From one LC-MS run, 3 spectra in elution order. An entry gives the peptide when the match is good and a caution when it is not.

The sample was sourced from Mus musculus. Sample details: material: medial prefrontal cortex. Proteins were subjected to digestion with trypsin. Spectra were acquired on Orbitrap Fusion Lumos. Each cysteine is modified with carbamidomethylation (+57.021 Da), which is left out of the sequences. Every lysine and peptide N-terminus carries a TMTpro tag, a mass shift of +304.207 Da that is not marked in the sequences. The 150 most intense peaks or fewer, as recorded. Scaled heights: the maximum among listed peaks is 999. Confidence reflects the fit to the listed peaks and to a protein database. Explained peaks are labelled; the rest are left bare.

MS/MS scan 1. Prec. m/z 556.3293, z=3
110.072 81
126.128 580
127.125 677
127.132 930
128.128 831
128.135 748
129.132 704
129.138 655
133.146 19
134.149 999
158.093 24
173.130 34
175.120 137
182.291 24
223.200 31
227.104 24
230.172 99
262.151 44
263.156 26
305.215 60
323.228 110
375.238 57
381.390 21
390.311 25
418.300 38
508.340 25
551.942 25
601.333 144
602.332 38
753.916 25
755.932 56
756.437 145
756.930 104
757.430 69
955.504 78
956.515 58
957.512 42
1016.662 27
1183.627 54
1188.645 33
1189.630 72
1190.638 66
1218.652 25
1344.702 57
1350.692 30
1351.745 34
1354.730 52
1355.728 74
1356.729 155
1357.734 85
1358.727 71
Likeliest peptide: no peptide assigned

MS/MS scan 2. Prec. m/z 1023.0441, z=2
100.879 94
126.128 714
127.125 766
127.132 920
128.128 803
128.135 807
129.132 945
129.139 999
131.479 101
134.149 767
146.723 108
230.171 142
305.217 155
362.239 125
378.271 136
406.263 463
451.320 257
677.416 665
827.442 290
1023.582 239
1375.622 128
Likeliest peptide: no reliable match

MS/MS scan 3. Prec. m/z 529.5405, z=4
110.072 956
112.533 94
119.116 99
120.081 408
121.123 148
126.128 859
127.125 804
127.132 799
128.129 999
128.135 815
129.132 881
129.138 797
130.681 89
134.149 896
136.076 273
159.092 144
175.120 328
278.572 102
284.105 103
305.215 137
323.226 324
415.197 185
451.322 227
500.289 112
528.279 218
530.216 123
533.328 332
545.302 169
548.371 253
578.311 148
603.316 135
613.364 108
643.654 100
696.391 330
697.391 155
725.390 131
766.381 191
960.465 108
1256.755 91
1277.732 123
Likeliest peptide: unknown